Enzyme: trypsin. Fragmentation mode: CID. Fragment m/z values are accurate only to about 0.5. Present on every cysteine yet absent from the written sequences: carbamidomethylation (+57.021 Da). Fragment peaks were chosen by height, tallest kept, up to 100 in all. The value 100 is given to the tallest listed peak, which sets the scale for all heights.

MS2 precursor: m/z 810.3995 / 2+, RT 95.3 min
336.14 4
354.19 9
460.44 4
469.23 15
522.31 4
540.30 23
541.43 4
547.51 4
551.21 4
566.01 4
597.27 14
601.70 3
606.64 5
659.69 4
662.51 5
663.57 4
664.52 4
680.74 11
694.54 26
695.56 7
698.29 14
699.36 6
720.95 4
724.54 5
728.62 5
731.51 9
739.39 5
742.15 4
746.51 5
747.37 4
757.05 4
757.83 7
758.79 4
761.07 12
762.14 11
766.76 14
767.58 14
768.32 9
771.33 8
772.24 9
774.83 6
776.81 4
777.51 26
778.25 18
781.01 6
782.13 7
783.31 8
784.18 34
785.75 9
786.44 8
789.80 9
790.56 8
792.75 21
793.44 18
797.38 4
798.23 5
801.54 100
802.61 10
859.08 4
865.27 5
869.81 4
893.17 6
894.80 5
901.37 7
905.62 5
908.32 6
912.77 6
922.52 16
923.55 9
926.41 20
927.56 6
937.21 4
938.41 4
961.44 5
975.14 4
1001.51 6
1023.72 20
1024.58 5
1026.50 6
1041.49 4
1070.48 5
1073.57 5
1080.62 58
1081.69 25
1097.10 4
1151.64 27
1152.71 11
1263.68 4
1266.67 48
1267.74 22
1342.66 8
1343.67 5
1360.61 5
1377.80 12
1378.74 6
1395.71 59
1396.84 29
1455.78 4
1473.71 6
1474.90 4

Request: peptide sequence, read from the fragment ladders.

The precursor ion at m/z 810.3995 carries charge 2+, so its neutral mass is 1618.784 Da.

y ions: C-terminus first, starting mass water plus a proton (19.018):
y? 460.44: +441.42 = unidentified residues
y? 547.51: +87.07 = S
y? 694.54: +147.03 = F
y? 922.52: +227.98 = maybe D + L/I, or E + V, or M + P, or N + N; order not shown
y? 1023.72: +101.20 = T
y? 1080.62: +56.90 = G
y? 1151.64: +71.02 = A
y? 1266.67: +115.03 = D
y? 1395.71: +129.04 = E
Delta mass, final y ion to intact peptide (MH+): 224.08 = maybe H + S; order not shown

Starting from a proton (1.007), the b series reads from the N-terminus:
b? 354.19: +353.18 = unidentified residues
b? 469.23: +115.04 = D
b? 540.30: +71.07 = A
b? 597.27: +56.97 = G
b? 698.29: +101.02 = T
b? 926.41: +228.12 = maybe D + L/I, or E + V, or M + P, or N + N; order not shown
b? 1073.57: +147.16 = F
b? 1360.61: +287.04 = maybe M + R, or T + W; order not shown
b? 1473.71: +113.10 = L/I
From the last b ion to the whole peptide (MH+ - H2O): 128.07 = K/Q

Given the precursor mass, the b ion at 1360.61 and the y ion at 460.44 break bonds that are 200.25 apart: maybe A + E, or L/I + S, or T + V; order not shown

Putting the steps together: <224.08>EDAGT<228.12>FS<200.25>L(K/Q). This is not a full sequence. L = Leu or Ile.

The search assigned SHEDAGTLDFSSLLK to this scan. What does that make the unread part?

The gap of 224.08 is SH, calculated 224.091.
The gap of 228.12 is LD, calculated 228.111.
The gap of 200.25 is SL, calculated 200.116.
Its calculated mass is 1618.784 Da, and the precursor gives 1618.784.

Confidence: 0.99
Peaks accounted for: 336.14: b3-H2O, 354.19: b3, 460.44: y4, 469.23: b4, 522.31: b5-H2O, 540.30: b5, 541.43: b5 13C, 547.51: y5, 597.27: b6, 694.54: y6, 695.56: y6 13C, 698.29: b7, 699.36: b7 13C, 793.44: b8-H2O, 801.54: parent-H2O 2+, 905.62: y8-NH3, 908.32: b9-H2O, 922.52: y8, 923.55: y8 13C, 926.41: b9, 927.56: b9 13C, 1023.72: y9, 1024.58: y9 13C, 1073.57: b10, 1080.62: y10, 1081.69: y10 13C, 1151.64: y11, 1152.71: y11 13C, 1266.67: y12, 1267.74: y12 13C, 1342.66: b13-H2O, 1343.67: b13-H2O 13C, 1360.61: b13, 1377.80: y13-H2O, 1395.71: y13, 1396.84: y13 13C, 1455.78: b14-H2O, 1473.71: b14, 1474.90: b14 13C